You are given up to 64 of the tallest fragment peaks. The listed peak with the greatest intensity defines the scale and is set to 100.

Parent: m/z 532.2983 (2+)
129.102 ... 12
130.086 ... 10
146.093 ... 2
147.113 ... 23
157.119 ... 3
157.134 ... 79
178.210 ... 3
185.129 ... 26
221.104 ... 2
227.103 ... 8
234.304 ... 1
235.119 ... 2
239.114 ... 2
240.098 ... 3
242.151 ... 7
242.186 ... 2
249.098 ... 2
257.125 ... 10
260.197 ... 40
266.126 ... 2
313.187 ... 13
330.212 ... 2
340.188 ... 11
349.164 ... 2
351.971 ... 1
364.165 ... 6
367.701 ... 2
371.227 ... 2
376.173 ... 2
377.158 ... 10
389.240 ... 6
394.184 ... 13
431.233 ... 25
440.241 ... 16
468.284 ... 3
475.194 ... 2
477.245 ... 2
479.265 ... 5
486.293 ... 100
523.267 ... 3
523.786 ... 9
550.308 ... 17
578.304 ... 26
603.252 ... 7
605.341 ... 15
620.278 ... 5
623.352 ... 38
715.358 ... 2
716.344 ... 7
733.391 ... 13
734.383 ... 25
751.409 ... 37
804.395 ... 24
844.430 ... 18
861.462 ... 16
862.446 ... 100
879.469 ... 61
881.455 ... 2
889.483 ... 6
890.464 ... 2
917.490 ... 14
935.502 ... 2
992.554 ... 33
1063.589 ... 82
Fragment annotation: 147.113 = y1; 260.197 = y2; 389.240 = y3; 486.293 = y4; 623.352 = y5; 751.409 = y6; 879.469 = y7; 440.241 = y7 2+; 992.554 = y8; 185.129 = b2; 313.187 = b3; 578.304 = b5; 804.395 = b7; 917.490 = b8; 129.102 = y1-H2O; 130.086 = y1-NH3; 242.186 = y2-H2O; 371.227 = y3-H2O; 468.284 = y4-H2O; 605.341 = y5-H2O; 734.383 = y6-NH3; 861.462 = y7-H2O; 862.446 = y7-NH3; 431.233 = y7-H2O 2+; 157.134 = a2; 550.308 = a5; 523.786 = prec-NH3 2+; 1063.589 = prec; 227.103 = int(PE); 235.119 = int(HP); 242.151 = int(LQ); 257.125 = int(QQ); 266.126 = int(QH); 340.188 = int(PEL); 394.184 = int(QQH); 477.245 = int(HPEL)
Rank 1: ALQQHPELK
Reliability: very high
Molecular formula: C47H78N14O14 | Mass error: -0.1 ppm | Intensity explained: 89% | Bond coverage: 8 of 8 | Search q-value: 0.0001 | Source protein: Ran GTPase-activating protein 1 isoform X1 (LOC113491648, A0A7E5V8A8) | Measured neutral mass: 1062.582 Da | Order taken from the database: none

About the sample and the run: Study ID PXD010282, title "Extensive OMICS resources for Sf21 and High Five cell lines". The study's record names Spodoptera frugiperda and Trichoplusia ni. Sample details: strain: High Five; material: cells; extract: tryptic peptides, high pH reversed-phase prefractionated; method: MaxQuant Andromeda peak list, HCD FTMS. Enzymatic digestion was performed using trypsin. Multiply charged fragments may be listed at their singly charged m/z, since the data were charge-deconvoluted.